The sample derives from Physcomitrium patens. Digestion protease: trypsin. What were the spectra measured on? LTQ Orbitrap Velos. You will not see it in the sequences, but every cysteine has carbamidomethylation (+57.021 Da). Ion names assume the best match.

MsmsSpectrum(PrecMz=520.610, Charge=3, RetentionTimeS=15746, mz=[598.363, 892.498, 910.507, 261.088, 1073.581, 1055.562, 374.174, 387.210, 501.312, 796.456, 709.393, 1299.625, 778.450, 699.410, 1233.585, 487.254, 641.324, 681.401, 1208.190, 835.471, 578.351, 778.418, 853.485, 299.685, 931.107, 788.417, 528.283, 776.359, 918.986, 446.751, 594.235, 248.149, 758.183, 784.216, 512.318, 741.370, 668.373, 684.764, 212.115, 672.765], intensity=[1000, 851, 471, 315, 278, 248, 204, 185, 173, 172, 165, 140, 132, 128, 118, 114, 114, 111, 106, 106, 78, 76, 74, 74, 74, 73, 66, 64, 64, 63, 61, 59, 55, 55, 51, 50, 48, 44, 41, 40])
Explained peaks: 261.088 -> b2 | 299.685 -> y5 2+ | 374.174 -> b3 | 446.751 -> y9-H2O 2+ | 487.254 -> b4 | 501.312 -> y4 | 528.283 -> y10-H2O 2+ | 598.363 -> y5 | 681.401 -> y6-H2O | 699.410 -> y6 | 778.450 -> y7-H2O | 796.456 -> y7 | 835.471 -> y8-H2O | 853.485 -> y8 | 892.498 -> y9-H2O | 910.507 -> y9 | 1055.562 -> y10-H2O
Putative peptide: (ac)-AM(ox)ILYGGPTPNVIR
Reliability: 90%
Chemical formula: C70H114N18O20S
Calculated monoisotopic mass: 1558.8177 Da
Share of listed intensity explained: 68%
Bond coverage: 9 of 13
Residues whose order the peaks leave open: A1-M2, N11-R14